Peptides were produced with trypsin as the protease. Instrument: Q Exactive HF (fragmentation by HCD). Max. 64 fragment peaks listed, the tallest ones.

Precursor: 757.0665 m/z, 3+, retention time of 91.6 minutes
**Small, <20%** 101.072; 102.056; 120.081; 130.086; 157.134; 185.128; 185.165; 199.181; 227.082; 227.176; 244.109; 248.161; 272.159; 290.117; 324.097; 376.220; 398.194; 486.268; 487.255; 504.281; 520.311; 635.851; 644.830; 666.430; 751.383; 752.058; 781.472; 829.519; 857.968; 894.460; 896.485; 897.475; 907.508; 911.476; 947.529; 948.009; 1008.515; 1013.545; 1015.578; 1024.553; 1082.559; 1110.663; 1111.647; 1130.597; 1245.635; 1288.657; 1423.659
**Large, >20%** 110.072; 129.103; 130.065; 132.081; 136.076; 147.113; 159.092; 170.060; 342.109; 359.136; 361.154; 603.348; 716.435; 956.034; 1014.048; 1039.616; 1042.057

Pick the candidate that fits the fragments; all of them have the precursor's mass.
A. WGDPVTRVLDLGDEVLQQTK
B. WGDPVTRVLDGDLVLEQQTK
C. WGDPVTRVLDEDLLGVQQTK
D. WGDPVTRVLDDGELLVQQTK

Option D. The counts of b and y ions that match are 16 for A, 15 for B, 16 for C and 18 for D.

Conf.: firm
Annotated peaks: 101.072 -> immonium Q, 102.056 -> immonium E, 129.103 -> y1-H2O, 130.086 -> y1-NH3, 147.113 -> y1, 159.092 -> immonium W, 199.181 -> LL-CO internal, 227.176 -> LL internal, 244.109 -> b2, 248.161 -> y2, 359.136 -> b3, 376.220 -> y3, 398.194 -> b7-NH3^2+, 486.268 -> y4-H2O, 487.255 -> y4-NH3, 504.281 -> y4, 603.348 -> y5, 666.430 -> PVTRVL internal, 716.435 -> y6, 829.519 -> y7, 857.968 -> y15^2+, 907.508 -> y16^2+, 911.476 -> b8, 947.529 -> y17-NH3^2+, 956.034 -> y17^2+, 1013.545 -> y18^2+, 1014.048 -> y18^2+ 13C, 1015.578 -> y9, 1024.553 -> b9, 1042.057 -> y19^2+, 1245.635 -> y11, 1423.659 -> b13-NH3